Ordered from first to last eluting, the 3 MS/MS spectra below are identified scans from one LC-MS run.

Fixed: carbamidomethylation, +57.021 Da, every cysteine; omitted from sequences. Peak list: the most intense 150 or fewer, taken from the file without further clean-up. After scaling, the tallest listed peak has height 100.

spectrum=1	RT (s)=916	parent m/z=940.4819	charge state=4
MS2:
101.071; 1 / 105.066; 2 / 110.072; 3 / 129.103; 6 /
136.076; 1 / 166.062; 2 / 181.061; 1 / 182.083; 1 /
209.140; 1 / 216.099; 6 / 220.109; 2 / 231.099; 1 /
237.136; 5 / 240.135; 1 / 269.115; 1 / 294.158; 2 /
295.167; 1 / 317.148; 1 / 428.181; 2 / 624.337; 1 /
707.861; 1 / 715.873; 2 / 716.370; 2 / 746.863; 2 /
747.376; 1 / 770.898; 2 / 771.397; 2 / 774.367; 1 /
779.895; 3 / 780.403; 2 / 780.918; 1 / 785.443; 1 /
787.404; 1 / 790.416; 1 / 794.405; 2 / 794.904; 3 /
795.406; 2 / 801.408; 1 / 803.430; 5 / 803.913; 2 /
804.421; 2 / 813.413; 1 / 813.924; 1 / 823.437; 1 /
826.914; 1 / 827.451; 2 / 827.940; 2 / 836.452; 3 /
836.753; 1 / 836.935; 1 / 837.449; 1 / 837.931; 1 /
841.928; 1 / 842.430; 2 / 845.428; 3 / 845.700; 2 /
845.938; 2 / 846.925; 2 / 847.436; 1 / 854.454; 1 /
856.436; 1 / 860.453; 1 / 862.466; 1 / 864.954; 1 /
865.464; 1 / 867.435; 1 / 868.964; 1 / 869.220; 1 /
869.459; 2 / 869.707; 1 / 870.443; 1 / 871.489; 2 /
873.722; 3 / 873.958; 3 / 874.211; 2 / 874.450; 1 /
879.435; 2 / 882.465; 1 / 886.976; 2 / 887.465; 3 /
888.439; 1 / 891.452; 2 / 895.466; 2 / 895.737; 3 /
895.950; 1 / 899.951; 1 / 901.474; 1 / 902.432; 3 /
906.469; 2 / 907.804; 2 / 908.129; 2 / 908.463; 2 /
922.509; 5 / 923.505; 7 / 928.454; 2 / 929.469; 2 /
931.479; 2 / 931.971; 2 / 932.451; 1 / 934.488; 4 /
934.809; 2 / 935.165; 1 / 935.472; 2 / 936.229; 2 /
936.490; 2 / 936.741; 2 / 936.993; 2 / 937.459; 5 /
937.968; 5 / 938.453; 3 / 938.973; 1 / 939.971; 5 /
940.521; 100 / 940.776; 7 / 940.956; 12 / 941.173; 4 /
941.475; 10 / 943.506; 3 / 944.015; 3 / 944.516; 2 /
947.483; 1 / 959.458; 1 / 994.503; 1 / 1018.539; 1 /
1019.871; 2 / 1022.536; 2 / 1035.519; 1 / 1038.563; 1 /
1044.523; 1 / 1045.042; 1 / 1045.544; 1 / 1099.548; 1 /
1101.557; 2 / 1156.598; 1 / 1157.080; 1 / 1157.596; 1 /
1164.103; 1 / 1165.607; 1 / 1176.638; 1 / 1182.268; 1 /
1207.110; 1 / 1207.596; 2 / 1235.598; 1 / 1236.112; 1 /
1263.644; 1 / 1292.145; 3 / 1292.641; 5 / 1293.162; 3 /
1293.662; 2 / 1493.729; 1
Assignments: 182.08 -> y1 +Y | 269.12 -> y2 +S | 624.34 -> y5 +NKI | 1038.56 -> y9 | 845.43 -> y14^2 | 937.46 -> y16^2 +PS | 1044.52 -> y18^2 +TI | 1293.16 -> y22^2 | 862.47 -> y22^3 | 891.45 -> y23^3 +S | 216.10 -> b2 +SQ | 317.15 -> b3 +T | 774.37 -> b7 | 902.43 -> b8 +Q | 959.46 -> b9 +G | 715.87 -> b13^2 | 779.90 -> b14^2 +Q | 836.45 -> b15^2 +I | 886.98 -> b16^2 +T | 943.51 -> b17^2 +I | 1035.52 -> b19^2 +PS | 1099.55 -> b20^2 +Q | 1164.10 -> b21^2 +E | 907.80 -> b24^3 +QEH | 934.49 -> y8-NH3 | 707.86 -> y12-H2O^2 | 836.94 -> y14-NH3^2 | 928.45 -> y16-H2O^2 | 428.18 -> b4-H2O | 1156.60 -> b11-H2O | 770.90 -> b14-H2O^2 | 771.40 -> b14-NH3^2 | 827.45 -> b15-H2O^2 | 827.94 -> b15-NH3^2 | 936.23 -> precursor-NH3^4 | 101.07 -> imm Q | 110.07 -> imm H | 136.08 -> imm Y | 716.37 -> b13^2 M+1 | 780.40 -> b14^2 M+1 | 780.92 -> b14^2 M+2 | 837.45 -> y14-NH3^2 M+1 | 845.94 -> y14^2 M+1 | 887.47 -> b16^2 M+1 | 908.13 -> b24^3 M+1 | 908.46 -> b24^3 M+2 | 936.49 -> precursor-NH3^4 M+1 | 936.74 -> precursor-NH3^4 M+2 | 936.99 -> precursor-NH3^4 M+3 | 937.97 -> y16^2 M+1 | 944.02 -> b17^2 M+1 | 944.52 -> b17^2 M+2 | 1045.04 -> y18^2 M+1 | 1045.54 -> y18^2 M+2 | 1157.60 -> b11-H2O M+1 | 1293.66 -> y22^2 M+1
Potential peptides:
1) SQTEEKAQGKSQKQITIPSQEQEHSQKANKISY (99%)
Chemical formula: C158H260N48O58 | Calculated mass: 3757.8871 Da | Mass error: +3.0 ppm | Taxon: Homo sapiens | Order taken from the database: S1-Q2, E4-A7, Q12-K13, P18-S19, Q22-H24, S25-A28, N29-I31

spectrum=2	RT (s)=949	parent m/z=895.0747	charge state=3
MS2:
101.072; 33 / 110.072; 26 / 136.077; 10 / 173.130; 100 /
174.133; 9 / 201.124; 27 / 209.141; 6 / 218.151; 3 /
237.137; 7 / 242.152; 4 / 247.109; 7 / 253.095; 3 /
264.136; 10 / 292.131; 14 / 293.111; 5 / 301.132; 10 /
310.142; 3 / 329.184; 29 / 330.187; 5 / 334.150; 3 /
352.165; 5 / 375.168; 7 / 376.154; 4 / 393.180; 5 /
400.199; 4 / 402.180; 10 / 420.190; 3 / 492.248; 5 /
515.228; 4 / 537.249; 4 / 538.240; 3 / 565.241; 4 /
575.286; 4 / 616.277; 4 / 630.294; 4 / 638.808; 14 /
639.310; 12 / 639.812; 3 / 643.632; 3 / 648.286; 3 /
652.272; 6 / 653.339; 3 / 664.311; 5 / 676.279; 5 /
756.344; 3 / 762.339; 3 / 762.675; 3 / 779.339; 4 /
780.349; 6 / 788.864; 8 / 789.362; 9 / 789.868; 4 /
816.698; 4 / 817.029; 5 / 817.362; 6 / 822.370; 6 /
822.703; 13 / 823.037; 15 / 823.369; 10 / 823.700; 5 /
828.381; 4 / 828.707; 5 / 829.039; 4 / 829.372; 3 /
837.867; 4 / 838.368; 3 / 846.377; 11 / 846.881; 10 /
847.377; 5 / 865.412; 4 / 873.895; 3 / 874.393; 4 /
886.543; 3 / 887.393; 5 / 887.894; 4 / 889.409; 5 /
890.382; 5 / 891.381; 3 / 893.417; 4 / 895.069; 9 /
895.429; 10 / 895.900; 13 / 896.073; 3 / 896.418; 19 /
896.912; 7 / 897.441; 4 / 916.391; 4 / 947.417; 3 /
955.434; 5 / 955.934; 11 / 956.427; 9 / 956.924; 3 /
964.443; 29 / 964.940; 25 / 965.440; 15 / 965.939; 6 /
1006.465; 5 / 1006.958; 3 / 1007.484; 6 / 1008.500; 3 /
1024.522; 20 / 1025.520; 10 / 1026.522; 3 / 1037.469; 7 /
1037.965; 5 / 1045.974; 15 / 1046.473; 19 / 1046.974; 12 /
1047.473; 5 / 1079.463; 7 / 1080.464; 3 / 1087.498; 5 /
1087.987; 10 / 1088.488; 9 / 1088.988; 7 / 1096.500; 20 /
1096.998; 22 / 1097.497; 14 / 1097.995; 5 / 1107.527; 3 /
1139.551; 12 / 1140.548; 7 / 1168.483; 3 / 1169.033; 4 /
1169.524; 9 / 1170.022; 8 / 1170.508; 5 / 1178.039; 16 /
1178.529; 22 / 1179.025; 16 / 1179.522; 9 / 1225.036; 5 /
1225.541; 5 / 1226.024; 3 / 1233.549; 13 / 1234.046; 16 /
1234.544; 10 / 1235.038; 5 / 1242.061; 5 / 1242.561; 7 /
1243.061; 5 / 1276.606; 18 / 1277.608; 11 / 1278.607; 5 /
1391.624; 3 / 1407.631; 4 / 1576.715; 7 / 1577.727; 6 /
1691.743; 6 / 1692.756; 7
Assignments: 310.14 -> y2 +QY | 1024.52 -> y8 | 1139.55 -> y9 +D | 1276.61 -> y10 +H | 638.81 -> y10^2 | 1391.62 -> y11 +D | 1576.72 -> y13 +AN | 788.86 -> y13^2 | 1691.74 -> y14 +D | 846.38 -> y14^2 | 964.44 -> y16^2 +HV | 1045.97 -> y17^2 +Y | 1096.50 -> y18^2 +T | 1178.04 -> y19^2 +Y | 1242.06 -> y20^2 +Q | 828.38 -> y20^3 | 201.12 -> b2 +SI | 329.18 -> b3 +Q | 492.25 -> b4 +Y | 893.42 -> b7 +TYH | 1107.53 -> b9 +VD | 1407.63 -> b12 +AND | 292.13 -> y2-H2O | 293.11 -> y2-NH3 | 420.19 -> y3-H2O | 630.29 -> y10-NH3^2 | 780.35 -> y13-NH3^2 | 837.87 -> y14-NH3^2 | 887.39 -> y15-NH3^2 | 955.43 -> y16-H2O^2 | 955.93 -> y16-NH3^2 | 1037.47 -> y17-NH3^2 | 1087.50 -> y18-H2O^2 | 1087.99 -> y18-NH3^2 | 1169.03 -> y19-H2O^2 | 1169.52 -> y19-NH3^2 | 1233.55 -> y20-NH3^2 | 575.29 -> b5-H2O | 173.13 -> a2 | 889.41 -> precursor-NH3^3 | 895.07 -> precursor^3 | 209.14 -> int HV-CO | 237.14 -> int HV | 242.15 -> int IQ | 253.10 -> int DH | 301.13 -> int YH | 352.17 -> int HVD | 375.17 -> int QYT-H2O | 393.18 -> int QYT | 400.20 -> int YHV | 402.18 -> int TYH | 515.23 -> int YHVD | 565.24 -> int YTYH | 101.07 -> imm Q | 110.07 -> imm H | 136.08 -> imm Y | 174.13 -> a2 M+1 | 330.19 -> b3 M+1 | 639.31 -> y10^2 M+1 | 639.81 -> y10^2 M+2 | 789.36 -> y13^2 M+1 | 789.87 -> y13^2 M+2 | 828.71 -> y20^3 M+1 | 829.04 -> y20^3 M+2 | 829.37 -> y20^3 M+3 | 838.37 -> y14-NH3^2 M+1 | 846.88 -> y14^2 M+1 | 847.38 -> y14^2 M+2 | 887.89 -> y15-NH3^2 M+1 | 956.43 -> y16-NH3^2 M+1 | 956.92 -> y16-NH3^2 M+2 | 964.94 -> y16^2 M+1 | 965.44 -> y16^2 M+2 | 965.94 -> y16^2 M+3 | 1025.52 -> y8 M+1 | 1026.52 -> y8 M+2 | 1037.97 -> y17-NH3^2 M+1 | 1046.47 -> y17^2 M+1 | 1046.97 -> y17^2 M+2 | 1047.47 -> y17^2 M+3 | 1088.49 -> y18-NH3^2 M+1 | 1088.99 -> y18-NH3^2 M+2 | 1097.00 -> y18^2 M+1 | 1097.50 -> y18^2 M+2 | 1098.00 -> y18^2 M+3 | 1140.55 -> y9 M+1 | 1170.02 -> y19-NH3^2 M+1 | 1170.51 -> y19-NH3^2 M+2 | 1178.53 -> y19^2 M+1 | 1179.03 -> y19^2 M+2 | 1179.52 -> y19^2 M+3 | 1234.05 -> y20-NH3^2 M+1 | 1234.54 -> y20-NH3^2 M+2 | 1235.04 -> y20-NH3^2 M+3 | 1242.56 -> y20^2 M+1 | 1243.06 -> y20^2 M+2 | 1277.61 -> y10 M+1 | 1278.61 -> y10 M+2 | 1577.73 -> y13 M+1 | 1692.76 -> y14 M+1
Potential peptides:
1) SIQYTYHVDANDHDQSRKSQQY (99%)
Chemical formula: C114H167N35O41 | Calculated mass: 2682.2059 Da | Mass error: -1.3 ppm | Taxon: Homo sapiens | Order taken from the database: S1-I2, A10-N11, Q15-Q20, Q21-Y22

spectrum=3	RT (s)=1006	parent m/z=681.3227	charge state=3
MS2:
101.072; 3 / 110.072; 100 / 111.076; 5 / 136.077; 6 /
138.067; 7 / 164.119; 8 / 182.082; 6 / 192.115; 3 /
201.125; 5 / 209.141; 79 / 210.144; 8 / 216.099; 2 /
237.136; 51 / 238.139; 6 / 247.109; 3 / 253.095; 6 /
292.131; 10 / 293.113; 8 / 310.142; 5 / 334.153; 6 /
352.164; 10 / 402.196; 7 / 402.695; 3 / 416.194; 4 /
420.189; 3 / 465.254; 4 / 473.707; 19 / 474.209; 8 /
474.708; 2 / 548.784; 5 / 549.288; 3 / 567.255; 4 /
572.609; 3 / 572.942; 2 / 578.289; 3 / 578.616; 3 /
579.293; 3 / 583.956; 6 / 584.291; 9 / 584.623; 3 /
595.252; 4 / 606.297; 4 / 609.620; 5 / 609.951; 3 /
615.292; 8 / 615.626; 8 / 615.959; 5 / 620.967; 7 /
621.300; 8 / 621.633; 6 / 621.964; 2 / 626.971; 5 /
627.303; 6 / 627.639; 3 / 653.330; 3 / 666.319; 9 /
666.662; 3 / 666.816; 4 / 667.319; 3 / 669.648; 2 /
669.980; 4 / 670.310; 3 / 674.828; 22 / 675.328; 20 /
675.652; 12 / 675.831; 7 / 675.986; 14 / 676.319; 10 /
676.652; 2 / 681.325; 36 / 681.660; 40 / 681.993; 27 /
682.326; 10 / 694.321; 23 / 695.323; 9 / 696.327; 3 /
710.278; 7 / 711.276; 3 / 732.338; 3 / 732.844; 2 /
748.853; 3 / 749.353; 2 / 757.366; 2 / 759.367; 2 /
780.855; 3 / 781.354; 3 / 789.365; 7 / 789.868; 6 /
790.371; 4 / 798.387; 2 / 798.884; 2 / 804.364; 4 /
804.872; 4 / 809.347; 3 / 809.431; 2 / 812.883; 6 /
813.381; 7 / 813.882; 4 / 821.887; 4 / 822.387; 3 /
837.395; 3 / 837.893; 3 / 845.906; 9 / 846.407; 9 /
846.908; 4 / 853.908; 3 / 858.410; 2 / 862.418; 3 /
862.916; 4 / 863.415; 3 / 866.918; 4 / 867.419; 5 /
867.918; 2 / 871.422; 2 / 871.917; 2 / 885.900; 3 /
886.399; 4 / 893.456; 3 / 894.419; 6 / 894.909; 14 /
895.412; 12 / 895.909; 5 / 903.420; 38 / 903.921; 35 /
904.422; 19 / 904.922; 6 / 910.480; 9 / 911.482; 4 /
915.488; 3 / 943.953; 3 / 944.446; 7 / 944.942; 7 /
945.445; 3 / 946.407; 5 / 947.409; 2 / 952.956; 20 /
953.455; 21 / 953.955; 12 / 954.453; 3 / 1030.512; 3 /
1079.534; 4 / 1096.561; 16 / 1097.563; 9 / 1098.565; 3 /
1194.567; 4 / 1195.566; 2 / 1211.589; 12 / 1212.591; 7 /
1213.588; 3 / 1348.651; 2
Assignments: 182.08 -> y1 +Y | 310.14 -> y2 +Q | 653.33 -> y5 +KSQ | 809.43 -> y6 +R | 910.48 -> y7 +T | 1096.56 -> y8 +W | 548.78 -> y8^2 | 1211.59 -> y9 +D | 606.30 -> y9^2 | 1348.65 -> y10 +H | 674.83 -> y10^2 | 732.34 -> y11^2 +D | 789.37 -> y12^2 +N | 845.91 -> y13^2 +I | 903.42 -> y14^2 +D | 952.96 -> y15^2 +V | 237.14 -> b2 +HV | 352.16 -> b3 +D | 579.29 -> b5 +IN | 694.32 -> b6 +D | 416.19 -> b7^2 +H | 946.41 -> b8 +D | 473.71 -> b8^2 | 759.37 -> b12^2 | 866.92 -> b14^2 +SQ | 292.13 -> y2-H2O | 293.11 -> y2-NH3 | 420.19 -> y3-H2O | 893.46 -> y7-NH3 | 1079.53 -> y8-NH3 | 1194.57 -> y9-NH3 | 666.32 -> y10-NH3^2 | 780.86 -> y12-NH3^2 | 837.40 -> y13-NH3^2 | 894.42 -> y14-H2O^2 | 894.91 -> y14-NH3^2 | 943.95 -> y15-H2O^2 | 944.45 -> y15-NH3^2 | 334.15 -> b3-H2O | 858.41 -> b14-NH3^2 | 209.14 -> a2 | 675.65 -> precursor-NH3^3 | 681.33 -> precursor^3 | 216.10 -> int SQ | 253.10 -> int DH | 101.07 -> imm Q | 110.07 -> imm H | 136.08 -> imm Y | 111.08 -> imm H M+1 | 210.14 -> a2 M+1 | 238.14 -> b2 M+1 | 474.21 -> b8^2 M+1 | 474.71 -> b8^2 M+2 | 549.29 -> y8^2 M+1 | 666.82 -> y10-NH3^2 M+1 | 667.32 -> y10-NH3^2 M+2 | 675.33 -> y10^2 M+1 | 675.83 -> y10^2 M+2 | 675.99 -> precursor-NH3^3 M+1 | 676.32 -> precursor-NH3^3 M+2 | 676.65 -> precursor-NH3^3 M+3 | 681.66 -> precursor^3 M+1 | 681.99 -> precursor^3 M+2 | 682.33 -> precursor^3 M+3 | 695.32 -> b6 M+1 | 696.33 -> b6 M+2 | 732.84 -> y11^2 M+1 | 781.35 -> y12-NH3^2 M+1 | 789.87 -> y12^2 M+1 | 790.37 -> y12^2 M+2 | 837.89 -> y13-NH3^2 M+1 | 846.41 -> y13^2 M+1 | 846.91 -> y13^2 M+2 | 867.42 -> b14^2 M+1 | 867.92 -> b14^2 M+2 | 895.41 -> y14-NH3^2 M+1 | 895.91 -> y14-NH3^2 M+2 | 903.92 -> y14^2 M+1 | 904.42 -> y14^2 M+2 | 904.92 -> y14^2 M+3 | 911.48 -> y7 M+1 | 944.94 -> y15-NH3^2 M+1 | 945.45 -> y15-NH3^2 M+2 | 947.41 -> b8 M+1 | 953.46 -> y15^2 M+1 | 953.96 -> y15^2 M+2 | 954.45 -> y15^2 M+3 | 1097.56 -> y8 M+1 | 1098.57 -> y8 M+2 | 1195.57 -> y9-NH3 M+1 | 1212.59 -> y9 M+1 | 1213.59 -> y9 M+2
Potential peptides:
1) HVDINDHDWTRKSQQY (99%)
Chemical formula: C88H128N28O29 | Calculated mass: 2040.9402 Da | Mass error: +3.0 ppm | Taxon: Homo sapiens | Order taken from the database: S13-Q14

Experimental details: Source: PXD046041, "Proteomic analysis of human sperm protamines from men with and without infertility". Taxonomy: Homo sapiens. Hypotonic sperm lysis, reduction/alkylation, HCl acid extraction and TCA precipitation of protamines; SDS-PAGE protamine 1/2 bands digested with trypsin, chymotrypsin or elastase; nanoLC C18 30 min gradient, Orbitrap Fusion Lumos data-dependent MS/MS. Conditions of this sample: material: sperm; extract: acid-extracted protamines, gel bands of protamine 1 and 2. Digested with chymotrypsin. Analysis was carried out on Orbitrap Fusion Lumos.